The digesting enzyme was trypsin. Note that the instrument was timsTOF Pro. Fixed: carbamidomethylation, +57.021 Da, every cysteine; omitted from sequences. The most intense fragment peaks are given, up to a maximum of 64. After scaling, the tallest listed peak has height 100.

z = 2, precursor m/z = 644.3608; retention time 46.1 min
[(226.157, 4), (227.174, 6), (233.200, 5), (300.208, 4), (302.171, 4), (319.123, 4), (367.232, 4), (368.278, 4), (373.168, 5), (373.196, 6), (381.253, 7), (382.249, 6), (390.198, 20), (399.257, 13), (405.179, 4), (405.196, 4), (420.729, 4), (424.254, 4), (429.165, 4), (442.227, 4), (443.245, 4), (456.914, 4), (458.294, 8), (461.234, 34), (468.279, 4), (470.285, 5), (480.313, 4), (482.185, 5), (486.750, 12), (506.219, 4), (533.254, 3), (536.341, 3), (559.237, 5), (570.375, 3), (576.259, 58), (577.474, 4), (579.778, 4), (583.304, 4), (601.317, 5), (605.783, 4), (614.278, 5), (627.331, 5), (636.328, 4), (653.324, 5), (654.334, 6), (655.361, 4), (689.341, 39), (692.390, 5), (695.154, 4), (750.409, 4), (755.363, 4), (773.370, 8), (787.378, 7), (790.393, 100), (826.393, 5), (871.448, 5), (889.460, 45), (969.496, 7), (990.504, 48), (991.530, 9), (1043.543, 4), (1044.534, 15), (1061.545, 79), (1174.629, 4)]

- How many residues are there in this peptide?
  Length: 12 residues.

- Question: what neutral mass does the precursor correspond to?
  Multiplying (m/z − 1.00728) by 2 gives a neutral mass of 1286.707 Da.

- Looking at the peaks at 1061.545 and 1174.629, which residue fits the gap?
  Difference 113.084, in line with leucine or isoleucine (L/I) (residue mass 113.084).

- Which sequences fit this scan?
  LIATVTIDADQK, probability 0.99

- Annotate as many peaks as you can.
  227.17 -> b2 | 302.17 -> internal-TVT | 373.17 -> y3-NH3 | 381.25 -> b4-H2O | 390.20 -> y3 | 399.26 -> b4 | 461.23 -> y4 | 480.31 -> b5-H2O | 486.75 -> y9-H2O++ | 559.24 -> y5-NH3 | 576.26 -> y5 | 689.34 -> y6 | 773.37 -> y7-NH3 | 790.39 -> y7 | 871.45 -> y8-H2O | 889.46 -> y8 | 990.50 -> y9 | 1043.54 -> y10-H2O | 1061.55 -> y10 | 1174.63 -> y11

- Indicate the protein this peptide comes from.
  Podocalyxin (A0A8C1Y9Z4, Cyprinus carpio), residues 301 to 312 (not unique: other genes encoding it, 12).

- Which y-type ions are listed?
  y3, y4, y5, y6, y7, y8, y9, y10 and y11.